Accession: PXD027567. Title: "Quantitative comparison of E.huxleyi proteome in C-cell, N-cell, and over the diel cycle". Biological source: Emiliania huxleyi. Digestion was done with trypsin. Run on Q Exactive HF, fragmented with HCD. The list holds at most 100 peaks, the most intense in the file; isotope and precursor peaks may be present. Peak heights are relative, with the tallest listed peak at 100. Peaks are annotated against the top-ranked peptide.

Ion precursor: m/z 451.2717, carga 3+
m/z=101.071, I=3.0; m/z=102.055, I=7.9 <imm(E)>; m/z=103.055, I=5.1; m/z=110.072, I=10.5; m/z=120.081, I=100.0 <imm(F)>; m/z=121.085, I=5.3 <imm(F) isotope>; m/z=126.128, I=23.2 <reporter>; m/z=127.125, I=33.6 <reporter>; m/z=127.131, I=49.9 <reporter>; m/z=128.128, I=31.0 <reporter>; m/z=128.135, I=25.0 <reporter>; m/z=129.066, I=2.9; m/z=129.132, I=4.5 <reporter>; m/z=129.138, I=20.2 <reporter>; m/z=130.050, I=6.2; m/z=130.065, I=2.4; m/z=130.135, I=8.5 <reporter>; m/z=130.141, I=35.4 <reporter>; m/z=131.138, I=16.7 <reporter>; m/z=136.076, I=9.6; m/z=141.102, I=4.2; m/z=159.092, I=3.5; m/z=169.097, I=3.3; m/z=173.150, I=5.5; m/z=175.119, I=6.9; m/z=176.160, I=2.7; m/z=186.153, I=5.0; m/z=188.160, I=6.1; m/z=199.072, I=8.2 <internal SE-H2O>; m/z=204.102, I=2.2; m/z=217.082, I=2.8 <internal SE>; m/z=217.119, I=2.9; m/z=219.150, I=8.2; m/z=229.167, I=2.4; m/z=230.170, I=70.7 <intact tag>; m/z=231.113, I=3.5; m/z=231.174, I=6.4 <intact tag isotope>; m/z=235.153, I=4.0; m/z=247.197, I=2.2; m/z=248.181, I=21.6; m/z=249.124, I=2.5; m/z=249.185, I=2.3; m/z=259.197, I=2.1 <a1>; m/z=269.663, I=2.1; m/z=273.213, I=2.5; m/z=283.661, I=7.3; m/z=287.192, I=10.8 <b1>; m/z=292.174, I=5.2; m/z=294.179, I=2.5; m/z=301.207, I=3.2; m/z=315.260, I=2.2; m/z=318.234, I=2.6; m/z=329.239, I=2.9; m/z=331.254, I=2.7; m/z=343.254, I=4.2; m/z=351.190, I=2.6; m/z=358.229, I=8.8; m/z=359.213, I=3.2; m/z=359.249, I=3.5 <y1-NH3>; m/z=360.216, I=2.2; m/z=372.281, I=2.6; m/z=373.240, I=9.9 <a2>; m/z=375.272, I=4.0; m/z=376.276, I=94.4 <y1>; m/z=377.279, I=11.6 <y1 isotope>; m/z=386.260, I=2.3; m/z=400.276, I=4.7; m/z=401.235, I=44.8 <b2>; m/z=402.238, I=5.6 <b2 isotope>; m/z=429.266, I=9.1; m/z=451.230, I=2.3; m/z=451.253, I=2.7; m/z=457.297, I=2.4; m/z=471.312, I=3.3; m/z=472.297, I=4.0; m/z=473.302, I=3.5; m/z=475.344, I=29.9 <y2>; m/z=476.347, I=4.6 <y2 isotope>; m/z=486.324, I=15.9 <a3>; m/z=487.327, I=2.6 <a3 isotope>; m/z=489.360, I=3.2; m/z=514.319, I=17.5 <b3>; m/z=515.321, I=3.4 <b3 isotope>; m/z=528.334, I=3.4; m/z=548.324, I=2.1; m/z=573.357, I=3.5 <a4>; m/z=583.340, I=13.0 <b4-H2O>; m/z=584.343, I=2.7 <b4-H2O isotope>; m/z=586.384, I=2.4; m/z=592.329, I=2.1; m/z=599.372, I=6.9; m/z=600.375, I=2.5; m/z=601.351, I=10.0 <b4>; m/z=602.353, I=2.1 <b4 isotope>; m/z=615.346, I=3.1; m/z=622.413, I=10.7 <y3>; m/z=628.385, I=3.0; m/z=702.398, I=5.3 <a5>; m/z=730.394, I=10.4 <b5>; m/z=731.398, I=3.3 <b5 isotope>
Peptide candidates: {"[TMT6plex]-GNLSEFVK[TMT6plex]": "99%"}
Modified residues: a TMT 6/10/11-plex tag on the N-terminus and a TMT 6/10/11-plex tag on K8
Monoisotopic mass: 1350.7913 Da
Share of listed intensity explained: 75%
Bonds covered: 7 of 7
Neutral mass: 1350.793 Da
Stretches of unproven order: none